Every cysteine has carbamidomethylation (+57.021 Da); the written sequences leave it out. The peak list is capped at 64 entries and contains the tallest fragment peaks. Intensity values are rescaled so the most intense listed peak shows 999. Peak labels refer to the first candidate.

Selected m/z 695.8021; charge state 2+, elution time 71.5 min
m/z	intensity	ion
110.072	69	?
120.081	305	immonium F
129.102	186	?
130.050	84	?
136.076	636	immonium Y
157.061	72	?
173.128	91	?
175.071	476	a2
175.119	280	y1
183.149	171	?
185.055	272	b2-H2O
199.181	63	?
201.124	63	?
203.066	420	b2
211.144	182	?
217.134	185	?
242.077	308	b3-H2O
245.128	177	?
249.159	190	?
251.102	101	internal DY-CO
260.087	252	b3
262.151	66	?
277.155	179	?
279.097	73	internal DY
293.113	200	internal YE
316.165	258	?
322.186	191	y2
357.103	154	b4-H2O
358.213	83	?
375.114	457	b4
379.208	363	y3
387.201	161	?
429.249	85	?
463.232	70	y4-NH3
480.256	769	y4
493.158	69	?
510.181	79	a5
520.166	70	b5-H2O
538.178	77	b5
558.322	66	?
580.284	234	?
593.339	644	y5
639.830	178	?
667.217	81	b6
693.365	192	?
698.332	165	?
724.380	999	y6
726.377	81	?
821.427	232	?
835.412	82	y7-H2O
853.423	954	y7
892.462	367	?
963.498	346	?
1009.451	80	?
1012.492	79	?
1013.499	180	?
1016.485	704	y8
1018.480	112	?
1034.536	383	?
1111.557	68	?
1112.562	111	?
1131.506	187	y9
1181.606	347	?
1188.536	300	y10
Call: DSGDYEMITGFR
Probability: 99%
Could also be: none found
Mass error: +1.8 ppm
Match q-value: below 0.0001
Taxon: Nasonia vitripennis
Precursor neutral mass: 1389.590 Da
Order not fixed by the main ion series: D1-S2
Further peaks fit a co-eluting peptide: LPFAAAQIGNSFR (2+, m/z 696.37): b2 211.144, b3 358.213, b4 429.249, y5 580.284, y6 693.365, y7 821.427, y8 892.462, y9 963.498, y10 1034.536, y11 1181.606

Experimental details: The biological material was derived from Nasonia vitripennis. The proteins underwent trypsin digestion. The experiment used Q Exactive HF as its mass spectrometer.